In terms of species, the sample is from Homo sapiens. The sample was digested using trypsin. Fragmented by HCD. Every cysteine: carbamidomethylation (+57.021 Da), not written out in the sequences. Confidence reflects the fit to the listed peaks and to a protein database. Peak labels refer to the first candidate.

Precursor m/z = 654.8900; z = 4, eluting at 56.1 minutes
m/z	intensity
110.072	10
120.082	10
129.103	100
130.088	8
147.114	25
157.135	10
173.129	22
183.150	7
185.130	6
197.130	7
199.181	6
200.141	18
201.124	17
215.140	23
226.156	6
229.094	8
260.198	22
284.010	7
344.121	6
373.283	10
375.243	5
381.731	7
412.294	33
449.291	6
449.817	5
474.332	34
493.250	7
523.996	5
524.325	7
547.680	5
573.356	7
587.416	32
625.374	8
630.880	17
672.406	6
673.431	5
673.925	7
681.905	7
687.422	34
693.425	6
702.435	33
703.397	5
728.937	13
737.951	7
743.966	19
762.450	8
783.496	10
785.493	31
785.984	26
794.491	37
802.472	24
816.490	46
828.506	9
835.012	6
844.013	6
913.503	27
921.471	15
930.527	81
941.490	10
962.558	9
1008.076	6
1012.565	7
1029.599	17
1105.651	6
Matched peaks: 120.082 is imm(F), 129.103 is y1-18, 130.088 is y1-17, 147.114 is y1, 157.135 is a2, 173.129 is int. SI-28, 185.130 is b2, 197.130 is int. LT-18, 200.141 is int. AK, 201.124 is int. SI, 215.140 is int. LT, 226.156 is int. PK, 229.094 is int. NN, 260.198 is y2, 344.121 is int. NND, 373.283 is y3, 375.243 is int. KVF, 412.294 is b4, 474.332 is y4, 587.416 is y5, 630.880 is b11^2+, 687.422 is b12^2+, 743.966 is b13^2+, 783.496 is b7-18, 794.491 is b14^2+, 816.490 is y7, 835.012 is b15-18^2+, 913.503 is y8-17, 930.527 is y8, 1012.565 is y9-17, 1029.599 is y9
Best hit: IAKVFKNPKFSILTVNNDITLLK (confidence 90%)
PTMs: none
Calculated monoisotopic mass: 2615.5414 Da
Share of listed intensity explained: 68%
Precursor neutral mass: 2615.531 Da